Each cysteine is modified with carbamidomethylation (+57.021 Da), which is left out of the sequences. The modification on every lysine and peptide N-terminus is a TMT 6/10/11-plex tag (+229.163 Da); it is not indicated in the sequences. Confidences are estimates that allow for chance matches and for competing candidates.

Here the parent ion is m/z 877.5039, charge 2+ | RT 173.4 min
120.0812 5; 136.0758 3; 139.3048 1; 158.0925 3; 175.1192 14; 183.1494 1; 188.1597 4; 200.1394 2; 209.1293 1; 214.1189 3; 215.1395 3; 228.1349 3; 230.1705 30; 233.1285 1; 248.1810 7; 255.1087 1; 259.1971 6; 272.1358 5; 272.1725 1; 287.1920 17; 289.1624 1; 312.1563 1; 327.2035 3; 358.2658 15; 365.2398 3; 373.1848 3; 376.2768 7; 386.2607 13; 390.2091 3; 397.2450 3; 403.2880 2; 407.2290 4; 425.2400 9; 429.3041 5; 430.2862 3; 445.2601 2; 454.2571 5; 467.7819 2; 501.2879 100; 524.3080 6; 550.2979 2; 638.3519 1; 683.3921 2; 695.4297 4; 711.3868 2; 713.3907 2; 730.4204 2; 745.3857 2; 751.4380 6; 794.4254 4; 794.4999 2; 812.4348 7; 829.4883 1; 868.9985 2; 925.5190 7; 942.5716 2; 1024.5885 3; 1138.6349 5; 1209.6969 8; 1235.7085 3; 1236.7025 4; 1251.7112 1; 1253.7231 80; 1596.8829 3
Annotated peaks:
175.1192  y1 +R
289.1624  y2 +N
390.2091  y3 +T
730.4204  y6 +NIL
829.4883  y7 +V
942.5716  y8 +I
1253.7231  y11 +E[Dehydrated]VT
287.1920  b1 +G
386.2607  b2 +V
501.2879  b3 +D
711.3868  b5 +E[Dehydrated]V
812.4348  b6 +T
925.5190  b7 +I
1024.5885  b8 +V
1138.6349  b9 +N
1251.7112  b10 +I
158.0925  y1-NH3
272.1358  y2-NH3
373.1848  y3-NH3
713.3907  y6-NH3
1235.7085  y11-H2O
1236.7025  y11-NH3
794.4254  b6-H2O
259.1971  a1
358.2658  a2
683.3921  a5
868.9985  precursor-NH3++
200.1394  internal NI-CO
214.1189  internal VN
215.1395  internal TI
228.1349  internal NI
312.1563  internal E[Dehydrated]VT
327.2035  internal IVN
425.2400  internal E[Dehydrated]VTI
230.1705  intact tag
Top hit: GVDE[Dehydrated]VTIVNILTNR
Posterior probability: 0.85
Close rivals: something else (confidence 0.15)
Elemental formula: C74[13C]4H133N20[15N]O24
Precursor mass error: -0.3 ppm
Taxon: Homo sapiens

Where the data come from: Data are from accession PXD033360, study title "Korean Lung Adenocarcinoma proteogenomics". Sampled organism(s): Homo sapiens. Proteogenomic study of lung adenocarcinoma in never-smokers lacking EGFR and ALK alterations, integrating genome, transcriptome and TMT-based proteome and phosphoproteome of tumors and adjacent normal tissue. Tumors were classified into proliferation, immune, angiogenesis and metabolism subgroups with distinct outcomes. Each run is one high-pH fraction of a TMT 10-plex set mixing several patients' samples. Conditions of this sample: material: lung tissue; clinical group: never-smoker lung adenocarcinoma without EGFR or ALK alteration; extract: tryptic peptides, high-pH reversed-phase fraction, global proteome; fraction: 2. The protease here was trypsin. Tandem mass spectra were obtained on Q Exactive by means of HCD fragmentation.